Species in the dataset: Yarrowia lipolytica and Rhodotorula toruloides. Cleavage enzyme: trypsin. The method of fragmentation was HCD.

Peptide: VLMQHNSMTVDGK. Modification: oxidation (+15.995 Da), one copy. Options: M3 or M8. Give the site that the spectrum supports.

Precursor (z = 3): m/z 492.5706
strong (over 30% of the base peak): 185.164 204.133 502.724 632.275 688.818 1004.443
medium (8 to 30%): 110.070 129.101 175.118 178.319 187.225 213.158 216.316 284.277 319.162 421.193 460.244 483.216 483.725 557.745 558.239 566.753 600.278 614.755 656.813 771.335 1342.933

Judged by y9++ at 502.724, y10++ at 566.753 and y9 at 1004.443, the fit is to M8 and not to M3. VLMQHNSM(ox)TVDGK, modified at M8.

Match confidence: secure
Identified fragments: Imm-H = 110.070, y1-H2O = 129.101, a2 = 185.164, y2 = 204.133, b2 = 213.158, y3 = 319.162, y9++ = 502.724, y10-H2O++ = 557.745, y10-NH3++ = 558.239, y10++ = 566.753, y11-CH4SO++ = 600.278, y11++ = 632.275, y12-CH4SO++ = 656.813, y12++ = 688.818, y9 = 1004.443